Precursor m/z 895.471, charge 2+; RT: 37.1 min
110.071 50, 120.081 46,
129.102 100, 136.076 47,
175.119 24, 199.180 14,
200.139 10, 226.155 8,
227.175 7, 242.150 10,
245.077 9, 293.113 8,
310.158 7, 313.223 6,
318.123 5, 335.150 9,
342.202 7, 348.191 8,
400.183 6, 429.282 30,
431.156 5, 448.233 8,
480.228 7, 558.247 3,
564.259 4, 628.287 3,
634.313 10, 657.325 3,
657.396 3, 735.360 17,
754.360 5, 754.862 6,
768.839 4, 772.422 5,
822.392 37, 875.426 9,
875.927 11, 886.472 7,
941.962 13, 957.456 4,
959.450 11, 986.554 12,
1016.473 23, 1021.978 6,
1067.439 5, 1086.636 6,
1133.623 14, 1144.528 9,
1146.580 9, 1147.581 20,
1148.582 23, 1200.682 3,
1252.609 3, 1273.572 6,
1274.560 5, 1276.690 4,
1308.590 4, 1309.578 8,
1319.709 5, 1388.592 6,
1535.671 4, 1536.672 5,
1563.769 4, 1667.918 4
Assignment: LLDEWFTLDEVPKGK (prob. 99%)
Share of listed intensity explained: 34% | Bond coverage: 8 of 14 | Protein's organism: Homo sapiens | Residues whose order the peaks leave open: T7-L8, E10-V11, P12-K15
Matched peaks: 129.102 = y1-H2O, 120.081 = Imm-F, 429.282 = y4, 199.180 = a2, 1133.623 = y10, 986.554 = y9, 886.472 = precursor-H2O^2, 342.202 = b3, 227.175 = b2, 1319.709 = y11, 772.422 = y7, 431.156 = int(DEW), 1563.769 = y13, 657.396 = y6, 657.325 = b5

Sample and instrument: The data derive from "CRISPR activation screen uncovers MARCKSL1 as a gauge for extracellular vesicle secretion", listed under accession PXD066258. The sample analysed here came from Homo sapiens. Protein cleavage by trypsin. Fragmentation technique: HCD.